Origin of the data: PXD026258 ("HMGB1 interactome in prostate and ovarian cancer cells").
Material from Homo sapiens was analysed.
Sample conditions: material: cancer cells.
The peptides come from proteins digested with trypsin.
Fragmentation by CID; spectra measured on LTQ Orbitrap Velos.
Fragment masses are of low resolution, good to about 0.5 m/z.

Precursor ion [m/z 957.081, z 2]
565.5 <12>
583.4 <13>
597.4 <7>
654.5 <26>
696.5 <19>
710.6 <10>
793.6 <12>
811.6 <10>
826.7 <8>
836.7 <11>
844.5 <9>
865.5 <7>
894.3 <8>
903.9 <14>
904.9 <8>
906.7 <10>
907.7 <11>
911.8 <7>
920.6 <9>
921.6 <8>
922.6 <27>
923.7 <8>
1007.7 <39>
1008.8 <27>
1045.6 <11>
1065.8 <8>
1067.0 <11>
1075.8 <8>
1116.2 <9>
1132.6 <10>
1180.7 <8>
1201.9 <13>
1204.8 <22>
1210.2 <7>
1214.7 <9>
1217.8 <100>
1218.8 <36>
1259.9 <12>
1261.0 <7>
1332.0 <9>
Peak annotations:
654.5	y6
1007.7	y10
1217.8	y12 +PL
583.4	b5
696.5	b6 +I
793.6	b7 +P
906.7	b8 +L
1259.9	b12
565.5	b5-H2O
1008.8	y10 M+1
1218.8	y12 M+1
1261.0	b12 M+1
Possible sequences:
1. ILIQDIPLPGAQPPSILK | 75%
2. other | 25%
Precursor neutral mass: 1912.147 Da